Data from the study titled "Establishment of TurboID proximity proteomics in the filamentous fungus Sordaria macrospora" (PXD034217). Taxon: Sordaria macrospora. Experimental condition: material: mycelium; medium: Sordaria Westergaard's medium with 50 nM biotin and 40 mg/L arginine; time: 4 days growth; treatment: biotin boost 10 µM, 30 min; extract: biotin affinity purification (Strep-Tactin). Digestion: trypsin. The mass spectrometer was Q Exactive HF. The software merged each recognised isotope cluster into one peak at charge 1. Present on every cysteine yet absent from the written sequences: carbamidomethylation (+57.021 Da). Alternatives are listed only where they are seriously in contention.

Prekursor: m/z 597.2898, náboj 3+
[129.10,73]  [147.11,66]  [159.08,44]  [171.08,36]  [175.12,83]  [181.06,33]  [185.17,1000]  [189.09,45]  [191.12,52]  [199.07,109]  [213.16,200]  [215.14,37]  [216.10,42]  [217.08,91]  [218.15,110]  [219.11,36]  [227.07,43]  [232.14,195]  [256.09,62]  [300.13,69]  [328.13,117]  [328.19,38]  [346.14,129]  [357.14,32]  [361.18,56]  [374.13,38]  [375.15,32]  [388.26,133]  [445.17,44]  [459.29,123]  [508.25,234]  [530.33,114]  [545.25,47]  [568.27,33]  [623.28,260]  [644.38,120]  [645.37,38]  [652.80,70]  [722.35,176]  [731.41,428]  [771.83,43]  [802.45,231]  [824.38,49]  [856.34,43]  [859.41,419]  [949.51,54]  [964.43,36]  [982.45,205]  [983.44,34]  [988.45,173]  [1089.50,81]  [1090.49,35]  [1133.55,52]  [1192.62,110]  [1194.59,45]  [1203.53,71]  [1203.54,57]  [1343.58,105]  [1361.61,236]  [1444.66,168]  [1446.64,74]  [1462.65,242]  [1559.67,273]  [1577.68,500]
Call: VIDTGTNTEHVDFEGR [90%]
PTMs: none
Molecular formula: C75H116N22O29
Theoretical neutral mass: 1788.8279 Da
Explained intensity: 59%
Bonds covered: 14 of 15
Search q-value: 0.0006
Observed mass: 1788.848 Da
Order not shown by the fragments: V1-I2
Annotated peaks: 175.12 [y1], 232.14 [y2], 361.18 [y3], 508.25 [y4], 623.28 [y5], 722.35 [y6], 859.41 [y7], 988.45 [y8], 1089.50 [y9], 545.25 [y9^2], 1203.54 [y10], 652.80 [y11^2], 1361.61 [y12], 1462.65 [y13], 1577.68 [y14], 213.16 [b2], 328.19 [b3], 1559.67 [y14-18], 185.17 [a2], 159.08 [int(TG)], 189.09 [int(DT-28)], 199.07 [int(DT-18)], 216.10 [int(TN)], 217.08 [int(DT)], 375.15 [int(DTGT)]